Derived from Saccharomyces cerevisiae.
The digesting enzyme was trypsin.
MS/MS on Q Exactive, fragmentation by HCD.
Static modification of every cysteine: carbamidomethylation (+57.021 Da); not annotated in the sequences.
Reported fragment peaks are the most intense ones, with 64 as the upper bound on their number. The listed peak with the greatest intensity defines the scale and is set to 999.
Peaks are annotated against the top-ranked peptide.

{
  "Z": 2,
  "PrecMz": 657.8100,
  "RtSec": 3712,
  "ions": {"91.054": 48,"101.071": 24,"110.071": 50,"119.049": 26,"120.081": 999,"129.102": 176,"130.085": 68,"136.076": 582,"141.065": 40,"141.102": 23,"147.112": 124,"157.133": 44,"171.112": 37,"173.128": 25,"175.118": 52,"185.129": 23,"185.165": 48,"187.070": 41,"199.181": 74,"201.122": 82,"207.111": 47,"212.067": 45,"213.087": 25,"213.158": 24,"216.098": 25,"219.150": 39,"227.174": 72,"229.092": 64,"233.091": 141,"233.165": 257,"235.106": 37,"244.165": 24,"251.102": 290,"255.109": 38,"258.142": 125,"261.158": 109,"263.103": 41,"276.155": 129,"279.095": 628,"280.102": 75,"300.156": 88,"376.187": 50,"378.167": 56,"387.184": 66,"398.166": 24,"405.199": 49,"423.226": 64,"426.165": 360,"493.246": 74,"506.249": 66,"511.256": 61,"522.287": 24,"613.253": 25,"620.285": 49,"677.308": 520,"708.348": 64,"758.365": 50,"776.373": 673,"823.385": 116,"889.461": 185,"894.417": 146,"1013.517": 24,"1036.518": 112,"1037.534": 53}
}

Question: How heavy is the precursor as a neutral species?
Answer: Computed: 1313.605 Da. Method: (m/z − 1.00728) × 2.

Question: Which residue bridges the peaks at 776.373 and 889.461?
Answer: A residue mass of 113.084, that of leucine or isoleucine (L/I), matches the observed gap of 113.088.

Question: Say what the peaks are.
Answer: 120.081 immonium F; 776.373 y7; 279.095 b2; 136.076 immonium Y; 677.308 y6; 426.165 b3; 251.102 a2; 233.165 int(FI-CO); 889.461 y8; 129.102 y1-H2O; 276.155 y2; 258.142 y2-H2O; 147.112 y1; 1036.518 y9; 261.158 int(FI); 130.085 y1-NH3; 506.249 y4; 387.184 y3-H2O; 758.365 y7-H2O; 376.187 int(DFI); 405.199 y3; 620.285 y5; 185.165 int(IV-CO); 263.103 int(DF); 235.106 int(DF-CO); 216.098 int(NT); 398.166 a3; 213.158 int(IV)

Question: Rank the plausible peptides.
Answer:
#1 YDFIVGNTEEK (prob. 99%)

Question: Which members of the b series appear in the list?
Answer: b2 and b3.

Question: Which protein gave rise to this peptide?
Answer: Outer spore wall assembly protein SHE10 (SHE10, P53075), residues 176 to 186.

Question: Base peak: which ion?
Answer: m/z 120.081 is due to immonium F, that is, the immonium ion of phenylalanine.